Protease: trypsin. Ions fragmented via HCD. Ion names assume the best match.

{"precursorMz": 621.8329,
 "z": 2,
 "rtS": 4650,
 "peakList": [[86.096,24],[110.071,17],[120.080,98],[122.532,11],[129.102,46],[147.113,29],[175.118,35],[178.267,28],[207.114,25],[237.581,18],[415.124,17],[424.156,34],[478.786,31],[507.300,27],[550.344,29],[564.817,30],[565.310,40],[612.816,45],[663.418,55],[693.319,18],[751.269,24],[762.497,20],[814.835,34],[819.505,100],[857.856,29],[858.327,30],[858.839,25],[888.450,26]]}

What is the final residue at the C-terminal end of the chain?
Arginine, written R.

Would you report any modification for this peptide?
Yes. To report: deamidation on N3.

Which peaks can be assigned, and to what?
y1 +R: 175.118
y4 +VYL: 550.344
y5 +I: 663.418
y6 +V: 762.497
y7 +G: 819.505
y8++ +H: 478.786
y9++ +G: 507.300
y10++ +N[+0.9840]: 564.817
b5: 424.156
b8 +GVI: 693.319
precursor-H2O++: 612.816
immonium L/I: 86.096
immonium H: 110.071

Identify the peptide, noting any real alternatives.
GGN[+0.9840]GHGVIVYLR
How sure: 98%

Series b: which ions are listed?
b5 and b8.

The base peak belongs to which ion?
At m/z 819.505: y7, corresponding to the last 7 residues (GVIVYLR), charge 1+.